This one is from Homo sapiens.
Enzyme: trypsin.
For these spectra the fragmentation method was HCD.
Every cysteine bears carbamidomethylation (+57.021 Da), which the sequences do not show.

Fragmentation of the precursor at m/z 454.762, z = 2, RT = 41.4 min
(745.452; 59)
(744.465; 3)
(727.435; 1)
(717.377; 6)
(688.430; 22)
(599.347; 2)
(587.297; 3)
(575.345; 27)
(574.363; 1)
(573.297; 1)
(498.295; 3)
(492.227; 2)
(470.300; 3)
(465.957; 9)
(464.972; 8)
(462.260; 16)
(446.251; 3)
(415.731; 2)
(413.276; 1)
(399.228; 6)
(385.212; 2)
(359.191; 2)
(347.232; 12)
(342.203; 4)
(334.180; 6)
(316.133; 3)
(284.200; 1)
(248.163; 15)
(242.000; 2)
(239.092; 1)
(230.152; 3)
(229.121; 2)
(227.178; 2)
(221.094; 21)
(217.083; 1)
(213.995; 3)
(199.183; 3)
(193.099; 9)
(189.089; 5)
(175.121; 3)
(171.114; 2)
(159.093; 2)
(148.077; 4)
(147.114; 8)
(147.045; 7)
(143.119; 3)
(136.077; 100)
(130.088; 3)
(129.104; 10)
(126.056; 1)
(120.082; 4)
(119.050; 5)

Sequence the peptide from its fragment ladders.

With a charge of 2+, the precursor at m/z 454.762 amounts to 907.509 Da as a neutral molecule.

With water plus a proton (19.018) as the starting point, the y ladder from the C-terminus reads:
y1 147.114: +128.096 = K
y2 248.163: +101.049 = T
y3 347.232: +99.069 = V
y4 462.260: +115.028 = tentatively D
y5 575.345: +113.085 = L/I
y6 688.430: +113.085 = L/I
y7 745.452: +57.022 = G
How far from the last y ion to MH+? 163.06 = Y

Series: b; read from: N-terminus; start: a proton (1.007):
b2 221.094: +220.087 = a gap (could be G + Y, in either order)
b3 334.180: +113.086 = L/I

Reading, N- to C-terminus: YGLL[gap 115.028]VTK (unresolved stretches are given as masses). L = Leu or Ile.

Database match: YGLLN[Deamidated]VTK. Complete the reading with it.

Gap 115.028 -> N[Deamidated] (115.027)
Its calculated mass is 907.501 Da, and the precursor gives 907.509.

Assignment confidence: firm
Peak identities:
ion	m/z
y1+	147.114
y2+	248.163
y3+	347.232
y4+	462.260
y5+	575.345
y6+	688.430
y7+	745.452
b2+	221.094
b3+	334.180
y1-H2O+	129.104
y1-NH3+	130.088
y2-H2O+	230.152
y7-H2O+	727.435
a2+	193.099
precursor-NH3++	446.251
int GL-CO	143.119
int GL	171.114
int LL-CO	199.183
int LL	227.178
int LN[Deamidated]	229.121
int GLL	284.200
int LLN[Deamidated]	342.203
int GLLN[Deamidated]	399.228
immonium Y	136.077